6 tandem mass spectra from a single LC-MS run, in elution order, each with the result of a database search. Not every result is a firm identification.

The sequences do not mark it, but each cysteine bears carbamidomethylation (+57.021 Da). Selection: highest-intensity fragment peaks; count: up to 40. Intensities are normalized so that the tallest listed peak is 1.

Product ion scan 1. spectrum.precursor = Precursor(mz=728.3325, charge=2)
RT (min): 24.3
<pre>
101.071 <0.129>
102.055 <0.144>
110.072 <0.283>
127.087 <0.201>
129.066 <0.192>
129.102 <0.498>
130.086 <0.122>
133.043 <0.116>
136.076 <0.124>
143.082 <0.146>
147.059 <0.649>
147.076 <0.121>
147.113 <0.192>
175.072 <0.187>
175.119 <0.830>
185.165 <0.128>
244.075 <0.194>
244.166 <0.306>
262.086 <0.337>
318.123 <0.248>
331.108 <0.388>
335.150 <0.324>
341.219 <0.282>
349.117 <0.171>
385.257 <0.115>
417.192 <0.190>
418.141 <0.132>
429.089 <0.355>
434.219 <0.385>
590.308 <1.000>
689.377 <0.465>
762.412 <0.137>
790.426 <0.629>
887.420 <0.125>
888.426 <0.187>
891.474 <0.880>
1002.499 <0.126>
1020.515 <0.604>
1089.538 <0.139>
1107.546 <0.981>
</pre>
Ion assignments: E immonium = 102.055; C(cam) immonium = 133.043; y1 = 175.119; y2-NH3 = 318.123; b3-H2O = 331.108; y2 = 335.150; b3 = 349.117; y3-NH3 = 417.192; b4-H2O = 418.141; y3 = 434.219; y5 = 590.308; y6 = 689.377; y7 = 790.426; y8 = 891.474; y9-H2O = 1002.499; y9 = 1020.515; y10-H2O = 1089.538; y10 = 1107.546
Proposed peptides: {"(+43.01)-SSMSETTVGVVCR": 0.98}

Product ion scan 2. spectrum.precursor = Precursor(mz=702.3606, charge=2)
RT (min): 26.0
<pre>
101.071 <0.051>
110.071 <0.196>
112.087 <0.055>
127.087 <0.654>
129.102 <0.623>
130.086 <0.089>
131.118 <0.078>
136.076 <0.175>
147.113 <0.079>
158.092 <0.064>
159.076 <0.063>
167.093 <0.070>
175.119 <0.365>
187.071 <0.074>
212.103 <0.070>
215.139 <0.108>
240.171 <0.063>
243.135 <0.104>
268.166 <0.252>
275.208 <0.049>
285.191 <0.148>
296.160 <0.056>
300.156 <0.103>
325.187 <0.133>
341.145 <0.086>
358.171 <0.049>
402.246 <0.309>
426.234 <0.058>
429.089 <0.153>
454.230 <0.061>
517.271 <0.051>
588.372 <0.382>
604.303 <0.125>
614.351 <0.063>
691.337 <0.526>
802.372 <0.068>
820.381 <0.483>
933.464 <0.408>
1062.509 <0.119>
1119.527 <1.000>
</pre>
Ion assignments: Q immonium = 101.071; R-NH3 immonium = 112.087; a1 = 129.102; y1-NH3 = 158.092; internal-GE-CO = 159.076; y1 = 175.119; internal-GE = 187.071; internal-EL-CO = 215.139; internal-EL = 243.135; b2-NH3 = 268.166; b2 = 285.191; internal-GEL = 300.156; b3-NH3 = 325.187; y3 = 402.246; b4-NH3 = 454.230; y4 = 517.271; y5 = 604.303; y6 = 691.337; y7-H2O = 802.372; y7 = 820.381; y8 = 933.464; y9 = 1062.509; y10 = 1119.527
Proposed peptides: {"(+43.01)-LKGELESSDQVR": 0.98}

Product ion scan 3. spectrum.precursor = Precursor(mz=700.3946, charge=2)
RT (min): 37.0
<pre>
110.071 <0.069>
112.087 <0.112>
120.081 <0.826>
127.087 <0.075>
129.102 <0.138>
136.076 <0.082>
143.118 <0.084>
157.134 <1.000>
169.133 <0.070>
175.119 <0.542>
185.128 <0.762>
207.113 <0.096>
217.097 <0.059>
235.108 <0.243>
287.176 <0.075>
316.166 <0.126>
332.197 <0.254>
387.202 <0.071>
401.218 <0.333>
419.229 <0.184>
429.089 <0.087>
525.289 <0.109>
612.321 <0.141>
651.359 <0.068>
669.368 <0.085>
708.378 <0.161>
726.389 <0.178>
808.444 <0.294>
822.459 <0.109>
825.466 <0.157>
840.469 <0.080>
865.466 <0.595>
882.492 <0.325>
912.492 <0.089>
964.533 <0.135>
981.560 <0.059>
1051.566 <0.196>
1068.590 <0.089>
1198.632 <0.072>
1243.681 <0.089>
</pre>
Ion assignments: R-NH3 immonium = 112.087; F immonium = 120.081; a2 = 157.134; y1 = 175.119; b2 = 185.128; internal-FS-CO = 207.113; internal-FS-H2O = 217.097; internal-FS = 235.108; b3 = 332.197; b4-H2O = 401.218; b4 = 419.229; y4-NH3 = 525.289; y5-NH3 = 612.321; internal-PVSPNR = 651.359; y7-NH3 = 808.444; y7 = 825.466; b9-H2O = 840.469; y8-NH3 = 865.466; y8 = 882.492; y9-NH3 = 964.533; y9 = 981.560; b11-H2O = 1051.566; y10 = 1068.590; y11-NH3 = 1198.632
Proposed peptides: {"AIFSVGPVSPNRR": 0.99}

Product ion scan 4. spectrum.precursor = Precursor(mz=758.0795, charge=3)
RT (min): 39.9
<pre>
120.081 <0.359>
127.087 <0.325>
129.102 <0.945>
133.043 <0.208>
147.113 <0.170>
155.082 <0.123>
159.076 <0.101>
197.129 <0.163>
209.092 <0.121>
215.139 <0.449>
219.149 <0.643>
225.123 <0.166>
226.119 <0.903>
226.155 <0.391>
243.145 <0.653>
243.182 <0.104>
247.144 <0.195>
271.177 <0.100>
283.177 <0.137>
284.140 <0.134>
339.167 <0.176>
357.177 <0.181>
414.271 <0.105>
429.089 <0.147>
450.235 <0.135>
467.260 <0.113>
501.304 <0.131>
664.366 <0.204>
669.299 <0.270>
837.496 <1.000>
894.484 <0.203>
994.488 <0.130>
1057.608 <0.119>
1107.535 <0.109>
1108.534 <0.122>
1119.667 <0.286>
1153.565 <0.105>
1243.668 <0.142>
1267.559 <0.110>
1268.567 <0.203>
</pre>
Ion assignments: a2 = 215.139; b2-H2O = 225.123; internal-GPK = 283.177; b3-H2O = 339.167; b3 = 357.177; b4-H2O = 467.260; internal-PWAAQD = 669.299; y8 = 837.496; y17²⁺ = 894.484; y11 = 1119.667; b10 = 1153.565
Proposed peptides: {"ELNKPWAAQDGPKPGLGLQPR": 0.60}

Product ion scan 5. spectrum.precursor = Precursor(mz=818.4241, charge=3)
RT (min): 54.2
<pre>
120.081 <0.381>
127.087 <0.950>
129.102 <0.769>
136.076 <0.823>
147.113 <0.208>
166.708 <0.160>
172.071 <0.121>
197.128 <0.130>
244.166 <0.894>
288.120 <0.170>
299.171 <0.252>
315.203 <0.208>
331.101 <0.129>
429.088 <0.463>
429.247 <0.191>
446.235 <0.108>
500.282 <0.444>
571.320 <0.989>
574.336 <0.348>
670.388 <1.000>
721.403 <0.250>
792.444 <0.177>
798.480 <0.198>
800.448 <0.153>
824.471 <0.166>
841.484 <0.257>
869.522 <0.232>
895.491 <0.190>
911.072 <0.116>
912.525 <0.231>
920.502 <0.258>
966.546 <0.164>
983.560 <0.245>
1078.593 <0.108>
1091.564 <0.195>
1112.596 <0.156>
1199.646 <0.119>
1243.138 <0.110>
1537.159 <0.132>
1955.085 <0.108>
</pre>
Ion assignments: F immonium = 120.081; y1-H2O = 129.102; Y immonium = 136.076; y1 = 147.113; internal-GN = 172.071; y2 = 244.166; internal-SEA = 288.120; internal-NAL = 299.171; y3 = 315.203; y4 = 429.247; y5 = 500.282; y6 = 571.320; b5 = 574.336; y7 = 670.388; b6 = 721.403; b7 = 792.444; y8-NH3 = 824.471; y8 = 841.484; y9-NH3 = 895.491; y9 = 912.525; b8 = 920.502; y10-NH3 = 966.546; y10 = 983.560; b10 = 1091.564; y11 = 1112.596; y12 = 1199.646
Proposed peptides: {"KFNALFAQGNYSEAAK(+43.01)VAANAPK": 0.99}

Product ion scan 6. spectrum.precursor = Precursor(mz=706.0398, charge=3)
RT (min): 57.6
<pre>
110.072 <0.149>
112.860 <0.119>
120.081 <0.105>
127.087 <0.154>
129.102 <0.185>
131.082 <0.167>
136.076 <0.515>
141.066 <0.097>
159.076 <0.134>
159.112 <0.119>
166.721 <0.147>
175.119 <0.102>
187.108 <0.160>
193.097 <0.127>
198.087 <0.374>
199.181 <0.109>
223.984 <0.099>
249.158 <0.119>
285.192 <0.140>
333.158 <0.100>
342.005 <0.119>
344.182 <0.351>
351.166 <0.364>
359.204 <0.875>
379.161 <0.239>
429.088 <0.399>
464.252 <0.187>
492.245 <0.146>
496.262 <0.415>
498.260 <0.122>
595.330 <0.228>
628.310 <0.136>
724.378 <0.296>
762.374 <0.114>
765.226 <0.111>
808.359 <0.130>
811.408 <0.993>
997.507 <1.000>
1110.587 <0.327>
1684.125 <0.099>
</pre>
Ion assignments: H immonium = 110.072; a2 = 131.082; Y immonium = 136.076; b2-H2O = 141.066; b2 = 159.076; internal-SV-CO = 159.112; y1 = 175.119; internal-SV = 187.108; b3-H2O = 198.087; internal-IK(+43.01) = 285.192; internal-TEL = 344.182; a4 = 351.166; y3 = 359.204; b4 = 379.161; a5 = 464.252; b5 = 492.245; y4 = 496.262; y5 = 595.330; y6 = 724.378; y7 = 811.408; y9 = 997.507; y10 = 1110.587
Proposed peptides: {"GTGYIK(+43.01)TELISVSEVHPSR": 0.98}

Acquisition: The biological material was derived from Homo sapiens. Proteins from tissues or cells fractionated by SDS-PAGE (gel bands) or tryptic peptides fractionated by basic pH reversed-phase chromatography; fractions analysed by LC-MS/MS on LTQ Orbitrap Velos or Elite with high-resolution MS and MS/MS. Sample details: clinical group: histologically normal; time: adult; material: monocytes; extract: SDS-PAGE gel protein fractionation; method: gel fractionation, LTQ Orbitrap Velos; fraction: 31. Protease used: trypsin. The peptide ions were fragmented by HCD.